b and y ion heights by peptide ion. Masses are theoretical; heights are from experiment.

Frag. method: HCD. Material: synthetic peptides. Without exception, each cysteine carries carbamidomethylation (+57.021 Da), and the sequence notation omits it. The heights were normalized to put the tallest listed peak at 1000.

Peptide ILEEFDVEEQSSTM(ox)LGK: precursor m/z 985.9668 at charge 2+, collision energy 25
1125.509 | 1000 = y10
1339.605 | 569 = y12
227.175 | 525 = b2
996.467 | 509 = y9
739.365 | 425 = y7
204.134 | 376 = y2
485.261 | 346 = b4
1224.578 | 336 = y11
867.424 | 316 = y8
747.356 | 316 = b6
1486.673 | 315 = y13
356.218 | 291 = b3
846.424 | 285 = b7
652.333 | 257 = y6
317.218 | 243 = y3
1615.716 | 175 = y14
464.254 | 163 = y4
565.301 | 152 = y5
975.467 | 145 = b8
632.329 | 136 = b5
1744.758 | 113 = y15
1104.510 | 98 = b9
872.883 | 89 = y15++
1232.568 | 84 = b10
147.113 | 55 = y1
1767.799 | 50 = b15
929.425 | 43 = y16++
808.361 | 41 = y14++
1319.600 | 38 = b11
743.840 | 26 = y13++
1406.632 | 17 = b12
1654.715 | 16 = b14

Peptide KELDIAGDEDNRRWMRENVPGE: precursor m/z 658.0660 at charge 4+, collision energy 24
834.387 | 1000 = y21+++
791.373 | 714 = y20+++
596.613 | 408 = y14+++
515.256 | 375 = y12+++
715.336 | 261 = y18+++
753.678 | 228 = y19+++
302.135 | 147 = y3
148.060 | 92 = y1
677.641 | 83 = y17+++
842.425 | 68 = b8
486.256 | 63 = b4
776.710 | 52 = b19+++
553.599 | 51 = y13+++
258.145 | 39 = b2
1086.495 | 39 = b10
772.381 | 30 = y12++
371.229 | 28 = b3
599.340 | 26 = b5
828.068 | 21 = b21+++
705.673 | 20 = b17+++
980.440 | 16 = y16++
504.918 | 11 = b13+++

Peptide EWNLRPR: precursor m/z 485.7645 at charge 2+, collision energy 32
421.243 | 1000 = y6++
272.172 | 496 = y2
175.119 | 215 = y1
655.400 | 209 = y5
699.357 | 137 = b5
328.204 | 94 = y5++
316.129 | 90 = b2
796.410 | 84 = b6
541.357 | 72 = y4
428.273 | 67 = y3
430.172 | 66 = b3
271.182 | 63 = y4++
350.182 | 35 = b5++
543.256 | 15 = b4
841.479 | 11 = y6